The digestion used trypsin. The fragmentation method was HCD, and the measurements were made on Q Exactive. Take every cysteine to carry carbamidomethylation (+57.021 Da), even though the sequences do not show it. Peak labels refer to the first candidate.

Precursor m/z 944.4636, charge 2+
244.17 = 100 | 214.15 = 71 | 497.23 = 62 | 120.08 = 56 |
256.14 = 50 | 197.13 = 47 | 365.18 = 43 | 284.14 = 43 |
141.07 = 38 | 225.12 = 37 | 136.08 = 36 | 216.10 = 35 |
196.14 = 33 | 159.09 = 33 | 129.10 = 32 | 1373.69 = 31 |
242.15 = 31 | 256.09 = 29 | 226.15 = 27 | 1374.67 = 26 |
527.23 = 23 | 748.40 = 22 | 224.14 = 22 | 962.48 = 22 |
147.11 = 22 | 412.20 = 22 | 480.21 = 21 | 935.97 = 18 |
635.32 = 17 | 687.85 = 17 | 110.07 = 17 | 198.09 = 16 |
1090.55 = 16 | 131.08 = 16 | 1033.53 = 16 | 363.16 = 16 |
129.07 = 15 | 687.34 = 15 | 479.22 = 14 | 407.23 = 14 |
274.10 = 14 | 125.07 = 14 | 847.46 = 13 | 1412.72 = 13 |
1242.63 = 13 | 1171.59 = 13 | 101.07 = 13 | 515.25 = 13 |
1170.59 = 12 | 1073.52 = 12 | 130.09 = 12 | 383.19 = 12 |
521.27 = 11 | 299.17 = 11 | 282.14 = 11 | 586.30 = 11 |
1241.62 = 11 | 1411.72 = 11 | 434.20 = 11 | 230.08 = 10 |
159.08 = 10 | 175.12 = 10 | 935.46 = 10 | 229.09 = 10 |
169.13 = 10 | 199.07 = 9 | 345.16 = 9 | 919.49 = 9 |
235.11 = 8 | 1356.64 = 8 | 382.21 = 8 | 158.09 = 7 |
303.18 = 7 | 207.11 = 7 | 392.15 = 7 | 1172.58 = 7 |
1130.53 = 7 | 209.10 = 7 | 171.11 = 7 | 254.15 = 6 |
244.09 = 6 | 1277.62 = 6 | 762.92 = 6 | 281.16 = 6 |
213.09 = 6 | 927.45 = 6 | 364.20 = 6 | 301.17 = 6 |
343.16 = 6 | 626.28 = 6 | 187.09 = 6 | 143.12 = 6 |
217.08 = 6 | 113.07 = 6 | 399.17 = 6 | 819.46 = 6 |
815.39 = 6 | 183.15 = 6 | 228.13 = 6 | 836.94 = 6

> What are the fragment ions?
* 101.07 = a1
* 129.10 = y1-H2O
* 130.09 = y1-NH3
* 131.08 = int. GT-CO
* 136.08 = Imm-Y
* 141.07 = int. GT-H2O
* 143.12 = int. LG-CO
* 147.11 = y1
* 159.08 = int. GT
* 159.09 = Imm-W
* 171.11 = int. LG
* 199.07 = int. TD-H2O
* 213.09 = int. DP
* 214.15 = a2
* 216.10 = int. QD-CO
* 217.08 = int. TD
* 224.14 = b2-H2O
* 225.12 = b2-NH3
* 226.15 = y2-H2O
* 228.13 = int. LN
* 229.09 = int. NN
* 242.15 = b2
* 244.09 = int. QD
* 244.17 = y2
* 256.09 = int. GTD-H2O
* 256.14 = int. PW-CO
* 274.10 = int. GTD
* 281.16 = b3-H2O
* 282.14 = b3-NH3
* 284.14 = int. PW
* 299.17 = b3
* 343.16 = int. QDV
* 382.21 = b4-H2O
* 383.19 = b4-NH3
* 392.15 = int. NNY
* 399.17 = int. DPW
* 407.23 = y3
* 412.20 = int. PWQ
* 497.23 = b5-H2O
* 515.25 = b5
* 521.27 = y4
* 527.23 = int. DPWQ
* 635.32 = y5
* 687.34 = y11++
* 687.85 = y11++ iso1
* 748.40 = y6
* 815.39 = y14-NH3++
* 847.46 = y7
* 935.46 = parent-H2O++
* 962.48 = y8
* 1073.52 = y9-NH3
* 1090.55 = y9
* 1356.64 = y11-NH3
* 1373.69 = y11

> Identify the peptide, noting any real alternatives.
1) QLGTDPWQDVLNNYPK	99%